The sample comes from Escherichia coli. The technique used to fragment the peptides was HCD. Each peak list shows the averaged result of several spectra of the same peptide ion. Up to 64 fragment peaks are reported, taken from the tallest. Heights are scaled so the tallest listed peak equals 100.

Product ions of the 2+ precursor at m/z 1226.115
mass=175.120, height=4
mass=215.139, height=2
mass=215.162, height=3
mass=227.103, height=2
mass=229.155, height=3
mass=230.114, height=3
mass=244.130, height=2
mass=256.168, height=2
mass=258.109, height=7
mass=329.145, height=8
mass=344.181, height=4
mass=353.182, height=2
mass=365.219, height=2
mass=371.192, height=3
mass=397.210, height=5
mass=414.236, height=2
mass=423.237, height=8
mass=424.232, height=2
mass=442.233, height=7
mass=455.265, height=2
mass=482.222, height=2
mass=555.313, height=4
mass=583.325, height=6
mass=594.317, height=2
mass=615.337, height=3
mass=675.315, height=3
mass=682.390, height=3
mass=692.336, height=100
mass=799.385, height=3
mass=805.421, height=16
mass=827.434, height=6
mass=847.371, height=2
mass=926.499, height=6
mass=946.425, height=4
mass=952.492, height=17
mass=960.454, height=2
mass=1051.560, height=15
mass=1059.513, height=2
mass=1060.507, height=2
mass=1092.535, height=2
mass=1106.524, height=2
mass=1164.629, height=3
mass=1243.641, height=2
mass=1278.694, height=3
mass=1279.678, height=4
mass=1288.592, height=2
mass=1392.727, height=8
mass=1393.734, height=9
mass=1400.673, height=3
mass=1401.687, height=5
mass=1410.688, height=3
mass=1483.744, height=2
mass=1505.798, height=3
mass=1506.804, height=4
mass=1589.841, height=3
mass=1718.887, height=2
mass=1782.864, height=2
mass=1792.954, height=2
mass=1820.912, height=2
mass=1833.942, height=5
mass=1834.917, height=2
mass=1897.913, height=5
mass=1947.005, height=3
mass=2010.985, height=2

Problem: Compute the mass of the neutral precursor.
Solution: Taking the proton mass 1.00728 off the m/z and then multiplying by 2 gives 2450.215 Da.

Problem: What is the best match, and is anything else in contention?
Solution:
1) ADAALLDEM[+15.9949]INNIVFIPGDFTR - almost certain

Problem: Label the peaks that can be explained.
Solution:
m/z 175.120: y1
m/z 423.237: y3
m/z 692.336: y6
m/z 805.421: y7
m/z 952.492: y8
m/z 1051.560: y9
m/z 1164.629: y10
m/z 1278.694: y11
m/z 1392.727: y12
m/z 1505.798: y13
m/z 258.109: b3
m/z 329.145: b4
m/z 442.233: b5
m/z 555.313: b6
m/z 799.385: b8
m/z 946.425: b9
m/z 1059.513: b10
m/z 1400.673: b13
m/z 675.315: y6-NH3
m/z 1792.954: b17-CH4SO
m/z 2010.985: b19-H2O
m/z 230.114: a3
m/z 414.236: a5
m/z 256.168: int(AAL)
m/z 371.192: int(DAAL)
m/z 455.265: int(INNI)
m/z 1060.507: b10 M+1
m/z 1279.678: y11 M+1
m/z 1393.734: y12 M+1
m/z 1401.687: b13 M+1
m/z 1506.804: y13 M+1